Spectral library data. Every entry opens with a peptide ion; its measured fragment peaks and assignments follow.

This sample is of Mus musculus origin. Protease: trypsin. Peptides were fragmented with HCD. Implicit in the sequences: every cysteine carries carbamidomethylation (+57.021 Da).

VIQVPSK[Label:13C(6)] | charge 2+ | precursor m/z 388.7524
	337.217 -> 1.000 "y3"
	285.010 -> 0.833
	355.070 -> 0.829
	185.165 -> 0.582 "a2"
	223.064 -> 0.225
	240.165 -> 0.225 "y2"
	299.061 -> 0.208
	153.133 -> 0.159 "y1"
	167.055 -> 0.151
	225.043 -> 0.141
	135.122 -> 0.140 "y1-H2O"
	200.140 -> 0.127
	268.978 -> 0.114
	242.150 -> 0.112
	319.207 -> 0.111 "y3-H2O"
	136.106 -> 0.099 "y1-NH3"
	120.081 -> 0.093
	183.113 -> 0.082
	436.287 -> 0.080 "y4"
	564.343 -> 0.071 "y5"
	185.092 -> 0.069
	222.154 -> 0.046 "y2-H2O"
	303.020 -> 0.046
	677.429 -> 0.044 "y6"
	136.076 -> 0.044
	135.097 -> 0.042
	129.102 -> 0.042
	182.129 -> 0.040
	213.160 -> 0.039 "b2"
	547.317 -> 0.038 "y5-NH3"
	147.113 -> 0.035
	336.215 -> 0.035
	373.080 -> 0.035
	101.071 -> 0.033 "imm Q"
	210.123 -> 0.029
	157.098 -> 0.028
	269.978 -> 0.028
	250.149 -> 0.027
	173.129 -> 0.026
	702.424 -> 0.024
	149.046 -> 0.024
	698.467 -> 0.023
	418.504 -> 0.023
	557.997 -> 0.023
	209.188 -> 0.022
	228.134 -> 0.022
	371.101 -> 0.022
	463.296 -> 0.022
	535.645 -> 0.021
	150.414 -> 0.021
	143.501 -> 0.021
	217.004 -> 0.021
	157.134 -> 0.021
	195.693 -> 0.021
	209.178 -> 0.021
	255.128 -> 0.020
	117.566 -> 0.020
	367.133 -> 0.020
	561.692 -> 0.020
	139.196 -> 0.019
	187.892 -> 0.019
	115.947 -> 0.019
	241.596 -> 0.019
	108.333 -> 0.019
Match confidence: 99%

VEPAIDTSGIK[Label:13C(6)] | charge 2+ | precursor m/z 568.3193
	201.124 -> 1.000 "a2"
	169.097 -> 0.757 "int(PA)"
	810.465 -> 0.741 "y8"
	141.102 -> 0.684 "int(PA-CO)"
	739.429 -> 0.626 "y7"
	907.519 -> 0.619 "y9"
	626.344 -> 0.451 "y6"
	454.263 -> 0.420 "y9^2"
	229.118 -> 0.397 "b2"
	511.319 -> 0.328 "y5"
	153.133 -> 0.297 "y1"
	159.113 -> 0.218
	102.055 -> 0.199 "imm E"
	120.081 -> 0.182
	410.270 -> 0.161 "y4"
	397.208 -> 0.154 "b4"
	136.106 -> 0.149 "y1-NH3"
	135.123 -> 0.130 "y1-H2O"
	129.102 -> 0.120
	642.308 -> 0.116
	323.239 -> 0.114 "y3"
	136.076 -> 0.113
	282.181 -> 0.112 "int(PAI)"
	147.113 -> 0.109
	474.220 -> 0.098
	614.314 -> 0.061
	199.181 -> 0.060
	343.124 -> 0.059
	219.149 -> 0.059
	130.086 -> 0.059
	266.217 -> 0.058 "y2"
	110.072 -> 0.057
	183.113 -> 0.054
	187.108 -> 0.046
	286.103 -> 0.046
	116.071 -> 0.043
	1176.255 -> 0.043
	727.398 -> 0.042
	493.315 -> 0.041
	135.071 -> 0.041
	213.087 -> 0.041
	171.077 -> 0.040
	624.295 -> 0.039
	195.087 -> 0.038
	608.334 -> 0.037 "y6-H2O"
	361.135 -> 0.037 "int(DTSG)"
	173.129 -> 0.036
	218.150 -> 0.036
	254.185 -> 0.035
	285.977 -> 0.033
	245.076 -> 0.033
	480.246 -> 0.032
	721.420 -> 0.031 "y7-H2O"
	157.134 -> 0.031
	213.070 -> 0.030
	978.435 -> 0.030
	353.382 -> 0.030
	736.365 -> 0.030
	591.891 -> 0.030
	198.625 -> 0.030
	456.208 -> 0.029
	187.145 -> 0.029
	135.063 -> 0.028
	936.494 -> 0.028
Match confidence: 99%